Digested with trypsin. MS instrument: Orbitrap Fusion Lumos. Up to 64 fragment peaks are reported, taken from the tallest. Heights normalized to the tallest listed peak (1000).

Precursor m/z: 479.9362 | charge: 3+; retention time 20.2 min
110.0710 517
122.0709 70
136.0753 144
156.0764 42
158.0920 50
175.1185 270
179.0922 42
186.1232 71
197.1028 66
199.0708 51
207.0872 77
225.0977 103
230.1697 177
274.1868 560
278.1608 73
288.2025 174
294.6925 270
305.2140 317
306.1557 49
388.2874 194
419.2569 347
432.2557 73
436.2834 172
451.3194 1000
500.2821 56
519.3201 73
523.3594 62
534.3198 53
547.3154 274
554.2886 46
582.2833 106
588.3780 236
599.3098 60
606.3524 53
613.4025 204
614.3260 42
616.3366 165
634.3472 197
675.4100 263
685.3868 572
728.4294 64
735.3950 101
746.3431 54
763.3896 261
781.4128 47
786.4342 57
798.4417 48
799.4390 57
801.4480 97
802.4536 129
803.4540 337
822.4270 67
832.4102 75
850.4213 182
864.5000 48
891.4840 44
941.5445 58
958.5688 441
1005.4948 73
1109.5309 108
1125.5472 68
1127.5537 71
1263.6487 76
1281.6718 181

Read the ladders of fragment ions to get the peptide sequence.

Precursor: m/z 479.9362; charge: 3+; neutral mass: 1436.787 Da.

The y series goes from the C-terminus, and its starting value is water plus a proton (19.018):
y1 451.3194: +432.3016 = K(+304.21)
y2 588.3780: +137.0586 = H
y3 675.4100: +87.0320 = S
y5 891.4840: +216.0740 = a gap that fits D + T, or E + S (order open)
Remainder from the last y ion to MH+: 546.31 = a gap that fits N + Q, after taking off the terminal +304.21 (order open)

b series, read from the N-terminus, beginning at a proton (1.007):
b1 419.2569: +418.2496 = N with the terminal +304.21
b2 547.3154: +128.0585 = Q
b3 634.3472: +87.0318 = S
b4 763.3896: +129.0424 = E
b5 850.4213: +87.0317 = S
Beyond the last b ion, up to the whole peptide (MH+, less water): 569.36 = a gap that fits H + K(+304.21) (order open)

For the matched peptide, (tmtpro)-NQSESHK(tmtpro), the calculated mass is 1436.787 Da.

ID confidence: high, 99%
Peaks accounted for: 451.3194 -> y1, 110.0710 -> immonium H, 419.2569 -> b1, 305.2140 -> tag ion, 547.3154 -> b2, 294.6925 -> y2^2, 675.4100 -> y3, 763.3896 -> b4, 588.3780 -> y2, 634.3472 -> b3, 850.4213 -> b5, 616.3366 -> b3-H2O, 735.3950 -> a4, 832.4102 -> b5-H2O, 519.3201 -> a2, 822.4270 -> a5, 786.4342 -> y4-H2O, 606.3524 -> a3, 891.4840 -> y5